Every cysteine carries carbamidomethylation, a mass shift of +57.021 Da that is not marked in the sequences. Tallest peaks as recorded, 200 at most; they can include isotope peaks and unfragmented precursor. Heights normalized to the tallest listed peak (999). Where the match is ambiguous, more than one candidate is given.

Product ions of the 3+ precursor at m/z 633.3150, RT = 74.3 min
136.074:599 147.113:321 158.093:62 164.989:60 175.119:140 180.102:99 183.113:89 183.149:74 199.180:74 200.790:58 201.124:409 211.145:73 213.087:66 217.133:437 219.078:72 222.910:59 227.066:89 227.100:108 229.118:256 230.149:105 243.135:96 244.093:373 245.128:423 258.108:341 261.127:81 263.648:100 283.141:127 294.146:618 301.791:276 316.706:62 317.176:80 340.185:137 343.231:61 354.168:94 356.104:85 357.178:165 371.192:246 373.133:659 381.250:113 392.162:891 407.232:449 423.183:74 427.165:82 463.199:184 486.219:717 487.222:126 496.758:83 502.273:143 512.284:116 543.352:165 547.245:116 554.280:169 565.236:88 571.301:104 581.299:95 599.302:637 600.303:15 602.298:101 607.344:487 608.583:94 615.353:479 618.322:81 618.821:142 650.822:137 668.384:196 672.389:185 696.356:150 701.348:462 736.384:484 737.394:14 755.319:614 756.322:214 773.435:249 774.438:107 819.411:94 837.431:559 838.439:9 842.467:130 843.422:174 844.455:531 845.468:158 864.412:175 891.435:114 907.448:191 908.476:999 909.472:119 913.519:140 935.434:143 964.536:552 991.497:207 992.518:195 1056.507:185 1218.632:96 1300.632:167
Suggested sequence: IDQELPFM(+15.99)ATESILM(+15.99)K
Est. probability: 99%
Other contenders: none close
Modifications: oxidation on M8 and oxidation on M15
Chemical formula: C83H136N18O28S2
Theoretical neutral mass: 1896.9213 Da
Precursor mass error: +1.0 ppm
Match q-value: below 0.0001
Protein match: Adenylosuccinate lyase (SMACR_05360, A0A8S8ZNG2)
Location: 352-367
Measured neutral mass: 1896.923 Da
Order not fixed by the main ion series: I1-D2, S12-I13
Annotation: 147.113 is y(1), 294.146 is y(2), 407.232 is y(3), 607.344 is y(5), 736.384 is y(6), 837.431 is y(7), 908.476 is y(8), 229.118 is b(2), 357.178 is b(3), 486.219 is b(4), 599.302 is b(5), 696.356 is b(6), 843.422 is b(7), 230.149 is y(2)-CH4SO, 343.231 is y(3)-CH4SO, 543.352 is y(5)-CH4SO, 672.389 is y(6)-CH4SO, 773.435 is y(7)-CH4SO, 891.435 is y(8)-NH3, 581.299 is b(5)-H2O, 201.124 is a(2), 340.185 is ELP internal, 371.192 is QEL internal, 373.133 is DQE internal, 392.162 is PFM(+15.99) internal, 463.199 is PFM(+15.99)A internal, 487.222 is b(4) 13C, 600.303 is b(5) 13C, 737.394 is y(6) 13C, 774.438 is y(7)-CH4SO 13C, 838.439 is y(7) 13C, 909.472 is y(8) 13C

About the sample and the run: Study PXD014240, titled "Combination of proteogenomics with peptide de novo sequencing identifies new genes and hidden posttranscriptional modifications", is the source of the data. The analysed material came from Sordaria macrospora. Conditions of this sample: strain: R19027 (wild type); genotype: wild type; genome: PRJNA391581; material: mycelium; time: 7 days; medium: BMM liquid medium; method: trypsin digestion, pH 8. Protein cleavage by trypsin.